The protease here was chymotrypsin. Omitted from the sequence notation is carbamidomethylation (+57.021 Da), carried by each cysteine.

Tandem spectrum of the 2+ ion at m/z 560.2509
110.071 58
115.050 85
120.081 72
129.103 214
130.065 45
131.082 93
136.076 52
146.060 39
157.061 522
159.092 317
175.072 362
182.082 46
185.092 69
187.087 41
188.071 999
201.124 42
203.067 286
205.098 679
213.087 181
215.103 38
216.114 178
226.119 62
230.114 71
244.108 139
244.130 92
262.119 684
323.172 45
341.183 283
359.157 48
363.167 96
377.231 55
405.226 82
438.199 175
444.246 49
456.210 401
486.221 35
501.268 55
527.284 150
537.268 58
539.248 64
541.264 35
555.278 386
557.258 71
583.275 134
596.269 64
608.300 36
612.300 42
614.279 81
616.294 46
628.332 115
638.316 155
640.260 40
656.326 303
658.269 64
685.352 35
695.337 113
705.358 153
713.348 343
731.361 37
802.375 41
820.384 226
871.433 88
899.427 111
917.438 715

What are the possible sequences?
SDPDKDVTGW
Assignment confidence: 99%
Alternatives: none

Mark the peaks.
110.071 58 ?
115.050 85 ?
120.081 72 ?
129.103 214 ?
130.065 45 ?
131.082 93 ?
136.076 52 ?
146.060 39 ?
157.061 522 ?
159.092 317 imm. W
175.072 362 a2
182.082 46 ?
185.092 69 ?
187.087 41 y1-H2O
188.071 999 ?
201.124 42 ?
203.067 286 b2
205.098 679 y1
213.087 181 ?
215.103 38 ?
216.114 178 ?
226.119 62 ?
230.114 71 ?
244.108 139 y2-H2O
244.130 92 ?
262.119 684 y2
323.172 45 ?
341.183 283 internal PDK
359.157 48 internal DKD
363.167 96 y3
377.231 55 ?
405.226 82 ?
438.199 175 ?
444.246 49 internal KDVT
456.210 401 internal DPDK
486.221 35 ?
501.268 55 ?
527.284 150 ?
537.268 58 ?
539.248 64 ?
541.264 35 ?
555.278 386 internal PDKDV
557.258 71 ?
583.275 134 ?
596.269 64 ?
608.300 36 ?
612.300 42 ?
614.279 81 ?
616.294 46 ?
628.332 115 ?
638.316 155 ?
640.260 40 b6-H2O
656.326 303 internal PDKDVT
658.269 64 b6
685.352 35 ?
695.337 113 ?
705.358 153 y6
713.348 343 ?
731.361 37 ?
802.375 41 y7-H2O
820.384 226 y7
871.433 88 ?
899.427 111 y8-H2O
917.438 715 y8

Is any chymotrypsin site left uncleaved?
The peptide contains none.

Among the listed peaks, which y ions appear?
y1, y2, y3, y6, y7 and y8.

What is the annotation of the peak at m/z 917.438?
m/z 917.438 represents y8, namely the last 8 residues (PDKDVTGW), charge 1+.